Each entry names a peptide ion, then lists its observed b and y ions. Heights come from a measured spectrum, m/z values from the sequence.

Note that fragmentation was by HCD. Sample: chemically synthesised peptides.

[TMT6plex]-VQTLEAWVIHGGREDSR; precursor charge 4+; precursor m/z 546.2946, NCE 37
pico m/z 175.1190, int. 10 y1
pico m/z 262.1510, int. 100 y2
pico m/z 305.1460, int. 7 y8+++
pico m/z 329.2386, int. 14 b1
pico m/z 342.8407, int. 2 y9+++
pico m/z 377.1779, int. 2 y3
pico m/z 388.6859, int. 10 y7++
pico m/z 437.8899, int. 4 y11+++
pico m/z 457.2154, int. 25 y8++
pico m/z 457.2972, int. 35 b2
pico m/z 513.7574, int. 42 y9++
pico m/z 558.3448, int. 74 b3
pico m/z 563.2916, int. 44 y10++
pico m/z 656.3312, int. 39 y11++
pico m/z 671.4290, int. 26 b4
pico m/z 691.8499, int. 30 y12++
pico m/z 756.3711, int. 30 y13++
pico m/z 776.3646, int. 3 y7
pico m/z 800.4716, int. 31 b5
pico m/z 871.5087, int. 25 b6

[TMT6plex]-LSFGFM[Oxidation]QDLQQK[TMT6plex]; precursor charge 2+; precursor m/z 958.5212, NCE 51
pico m/z 343.2543, int. 100 b1
pico m/z 376.2757, int. 42 y1
pico m/z 430.2863, int. 84 b2
pico m/z 504.3343, int. 23 y2
pico m/z 577.3547, int. 24 b3
pico m/z 632.3929, int. 6 y3
pico m/z 634.3762, int. 42 b4
pico m/z 745.4769, int. 6 y4
pico m/z 781.4446, int. 13 b5

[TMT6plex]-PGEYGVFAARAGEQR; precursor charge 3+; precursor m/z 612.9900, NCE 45
pico m/z 175.1190, int. 89 y1
pico m/z 245.1244, int. 3 y4++
pico m/z 303.1775, int. 66 y2
pico m/z 384.2444, int. 16 b2
pico m/z 429.7307, int. 2 y8++
pico m/z 432.2201, int. 4 y3
pico m/z 489.2416, int. 12 y4
pico m/z 503.2649, int. 2 y9++
pico m/z 513.2870, int. 69 b3
pico m/z 560.2787, int. 31 y5
pico m/z 581.3098, int. 6 y11++
pico m/z 662.8415, int. 11 y12++
pico m/z 676.3503, int. 32 b4
pico m/z 716.3798, int. 2 y6
pico m/z 727.3628, int. 9 y13++
pico m/z 733.3718, int. 100 b5
pico m/z 755.8735, int. 3 y14++
pico m/z 767.8962, int. 3 b13++
pico m/z 787.4169, int. 3 y7
pico m/z 831.9255, int. 6 b14++
pico m/z 832.4402, int. 43 b6
pico m/z 858.4540, int. 3 y8
pico m/z 979.5087, int. 10 b7
pico m/z 1005.5225, int. 12 y9
pico m/z 1050.5458, int. 3 b8
pico m/z 1121.5829, int. 3 b9
pico m/z 1161.6123, int. 3 y11
pico m/z 1324.6757, int. 3 y12

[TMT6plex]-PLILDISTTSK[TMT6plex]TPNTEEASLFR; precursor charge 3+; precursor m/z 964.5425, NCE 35
pico m/z 175.1190, int. 40 y1
pico m/z 322.1874, int. 6 y2
pico m/z 435.2714, int. 4 y3
pico m/z 440.3070, int. 66 b2
pico m/z 522.3035, int. 7 y4
pico m/z 553.3911, int. 60 b3
pico m/z 593.3406, int. 26 y5
pico m/z 666.4752, int. 22 b4
pico m/z 722.3832, int. 19 y6
pico m/z 781.5021, int. 100 b5
pico m/z 811.4410, int. 13 y12++
pico m/z 814.5054, int. 39 b11++
pico m/z 854.9570, int. 14 y13++
pico m/z 865.0292, int. 55 b12++
pico m/z 894.5862, int. 20 b6
pico m/z 905.4808, int. 16 y14++
pico m/z 952.4734, int. 12 y8
pico m/z 956.0047, int. 16 y15++
pico m/z 970.5771, int. 9 b14++
pico m/z 981.6182, int. 12 b7
pico m/z 999.5207, int. 23 y16++
pico m/z 1021.1009, int. 5 b15++
pico m/z 1056.0627, int. 76 y17++
pico m/z 1066.5164, int. 5 y9
pico m/z 1082.6659, int. 5 b8
pico m/z 1085.6222, int. 13 b16++
pico m/z 1113.5762, int. 24 y18++
pico m/z 1150.1436, int. 18 b17++
pico m/z 1163.5691, int. 91 y10
pico m/z 1170.1183, int. 51 y19++
pico m/z 1185.6621, int. 7 b18++
pico m/z 1226.6603, int. 27 y20++
pico m/z 1229.1781, int. 9 b19++
pico m/z 1264.6168, int. 31 y11
pico m/z 1283.2023, int. 7 y21++
pico m/z 1285.7201, int. 5 b20++
pico m/z 1359.2543, int. 14 b21++
pico m/z 1621.8748, int. 3 y12
pico m/z 1708.9067, int. 4 y13

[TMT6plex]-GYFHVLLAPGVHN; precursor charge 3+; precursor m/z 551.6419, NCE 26
pico m/z 133.0608, int. 2 y1
pico m/z 262.1348, int. 1 y5++
pico m/z 270.1197, int. 19 y2
pico m/z 354.1954, int. 2 y7++
pico m/z 367.6948, int. 100 b4++
pico m/z 417.2290, int. 81 b5++
pico m/z 450.2550, int. 2 b2
pico m/z 460.2716, int. 4 y9++
pico m/z 473.7710, int. 55 b6++
pico m/z 523.2623, int. 47 y5
pico m/z 528.8011, int. 2 y10++
pico m/z 530.3130, int. 38 b7++
pico m/z 565.8316, int. 32 b8++
pico m/z 594.2994, int. 24 y6
pico m/z 597.3234, int. 26 b3
pico m/z 642.8687, int. 10 b10++
pico m/z 692.4030, int. 12 b11++
pico m/z 707.3835, int. 21 y7
pico m/z 734.3823, int. 18 b4
pico m/z 820.4676, int. 28 y8
pico m/z 833.4507, int. 1 b5
pico m/z 919.5359, int. 6 y9

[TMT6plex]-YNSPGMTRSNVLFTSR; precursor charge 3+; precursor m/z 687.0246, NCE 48
pico m/z 175.1190, int. 100 y1
pico m/z 262.1510, int. 19 y2
pico m/z 363.1987, int. 14 y3
pico m/z 393.2336, int. 39 b1
pico m/z 462.2509, int. 3 y8++
pico m/z 507.2765, int. 47 b2
pico m/z 510.2671, int. 15 y4
pico m/z 568.7896, int. 6 b8++
pico m/z 594.3085, int. 44 b3
pico m/z 612.3057, int. 2 b9++
pico m/z 623.3511, int. 13 y5
pico m/z 656.3455, int. 3 y11++
pico m/z 669.3271, int. 25 b10++
pico m/z 691.3613, int. 2 b4
pico m/z 718.8613, int. 2 b11++
pico m/z 722.4196, int. 6 y6
pico m/z 748.3827, int. 29 b5
pico m/z 836.4625, int. 5 y7
pico m/z 879.4232, int. 9 b6
pico m/z 923.4945, int. 10 y8
pico m/z 980.4709, int. 3 b7

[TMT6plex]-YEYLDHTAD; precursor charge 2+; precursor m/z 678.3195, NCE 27
pico m/z 306.1296, int. 7 y3
pico m/z 443.1885, int. 11 y4
pico m/z 522.2761, int. 4 b2
pico m/z 525.7583, int. 57 b6++
pico m/z 558.2155, int. 3 y5
pico m/z 576.2822, int. 100 b7++
pico m/z 611.8007, int. 43 b8++
pico m/z 685.3395, int. 4 b3
pico m/z 798.4235, int. 7 b4
pico m/z 913.4504, int. 39 b5
pico m/z 1050.5094, int. 9 b6

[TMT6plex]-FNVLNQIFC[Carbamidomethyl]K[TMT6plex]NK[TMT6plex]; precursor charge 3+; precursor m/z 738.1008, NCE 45
pico m/z 376.2757, int. 22 y1
pico m/z 377.2386, int. 41 b1
pico m/z 490.3187, int. 21 y2
pico m/z 491.2816, int. 100 b2
pico m/z 504.3073, int. 4 y4++
pico m/z 577.8414, int. 5 y5++
pico m/z 590.3500, int. 75 b3
pico m/z 703.4340, int. 35 b4
pico m/z 817.4769, int. 32 b5
pico m/z 847.5765, int. 6 y3
pico m/z 918.5319, int. 4 y11++
pico m/z 945.5355, int. 22 b6
pico m/z 1007.6072, int. 9 y4
pico m/z 1058.6196, int. 6 b7
pico m/z 1154.6757, int. 10 y5
pico m/z 1205.6880, int. 3 b8
pico m/z 1267.7596, int. 3 y6
pico m/z 1365.7186, int. 1 b9
pico m/z 1509.8612, int. 1 y8

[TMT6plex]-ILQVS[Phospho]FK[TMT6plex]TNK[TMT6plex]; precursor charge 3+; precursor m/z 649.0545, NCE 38
pico m/z 343.2543, int. 100 b1
pico m/z 376.2757, int. 34 y1
pico m/z 456.3383, int. 60 b2
pico m/z 474.8158, int. 18 y4++
pico m/z 490.3187, int. 22 y2
pico m/z 548.3500, int. 77 y5++
pico m/z 584.3969, int. 52 b3
pico m/z 591.3663, int. 40 y3
pico m/z 677.8986, int. 3 b7++
pico m/z 683.4653, int. 15 b4

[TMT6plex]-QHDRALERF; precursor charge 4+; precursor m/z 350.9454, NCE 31
pico m/z 120.0811, int. 40 imm(F)
pico m/z 166.0863, int. 13 y1
pico m/z 248.1475, int. 10 b2++
pico m/z 256.1434, int. 19 b4+++
pico m/z 305.6609, int. 14 b3++
pico m/z 322.1874, int. 19 y2
pico m/z 348.5175, int. 21 y8+++
pico m/z 358.2288, int. 60 b1
pico m/z 383.7115, int. 9 b4++
pico m/z 396.2298, int. 41 y6++
pico m/z 419.2301, int. 8 b5++
pico m/z 451.2299, int. 47 y3
pico m/z 453.7432, int. 100 y7++
pico m/z 475.7721, int. 5 b6++
pico m/z 495.2877, int. 7 b2
pico m/z 522.2727, int. 29 y8++
pico m/z 540.2934, int. 10 b7++
pico m/z 564.3140, int. 24 y4
pico m/z 610.3146, int. 9 b3
pico m/z 635.3511, int. 31 y5

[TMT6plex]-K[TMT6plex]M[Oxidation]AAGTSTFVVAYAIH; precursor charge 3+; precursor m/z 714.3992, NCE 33
pico m/z 156.0768, int. 100 y1
pico m/z 269.1608, int. 19 y2
pico m/z 294.2177, int. 1 b1++
pico m/z 340.1979, int. 7 y3
pico m/z 403.2539, int. 2 b3++
pico m/z 438.7725, int. 2 b4++
pico m/z 503.2613, int. 4 y4
pico m/z 517.8071, int. 2 b6++
pico m/z 561.3231, int. 4 b7++
pico m/z 574.2984, int. 3 y5
pico m/z 587.4281, int. 1 b1
pico m/z 611.8469, int. 20 b8++
pico m/z 673.3668, int. 2 y6
pico m/z 685.3812, int. 58 b9++
pico m/z 734.9153, int. 71 b10++
pico m/z 784.4495, int. 38 b11++
pico m/z 819.9681, int. 38 b12++
pico m/z 901.4998, int. 5 b13++
pico m/z 937.0183, int. 4 b14++
pico m/z 993.5604, int. 1 b15++

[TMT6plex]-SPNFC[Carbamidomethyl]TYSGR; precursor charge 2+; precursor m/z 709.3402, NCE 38
pico m/z 175.1190, int. 38 y1
pico m/z 232.1404, int. 10 y2
pico m/z 317.2022, int. 100 b1
pico m/z 319.1725, int. 11 y3
pico m/z 482.2358, int. 13 y4
pico m/z 528.2979, int. 31 b3
pico m/z 551.2427, int. 5 y9++
pico m/z 583.2834, int. 11 y5
pico m/z 675.3663, int. 19 b4
pico m/z 743.3141, int. 11 y6
pico m/z 835.3970, int. 12 b5
pico m/z 890.3825, int. 9 y7
pico m/z 936.4446, int. 12 b6
pico m/z 1004.4254, int. 7 y8
pico m/z 1099.5081, int. 3 b7
pico m/z 1101.4781, int. 48 y9
pico m/z 1186.5400, int. 2 b8

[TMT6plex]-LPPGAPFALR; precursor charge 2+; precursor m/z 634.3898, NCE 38
pico m/z 175.1190, int. 20 y1
pico m/z 288.2030, int. 1 y2
pico m/z 302.1843, int. 1 y5++
pico m/z 343.2543, int. 100 b1
pico m/z 359.2401, int. 2 y3
pico m/z 414.7400, int. 19 y8++
pico m/z 440.3070, int. 4 b2
pico m/z 463.2664, int. 32 y9++
pico m/z 506.3085, int. 1 y4
pico m/z 594.3813, int. 3 b4
pico m/z 603.3613, int. 11 y5
pico m/z 665.4184, int. 14 b5
pico m/z 674.3984, int. 2 y6
pico m/z 731.4199, int. 10 y7
pico m/z 828.4727, int. 21 y8
pico m/z 925.5254, int. 92 y9
pico m/z 980.5767, int. 2 b8
pico m/z 1093.6608, int. 1 b9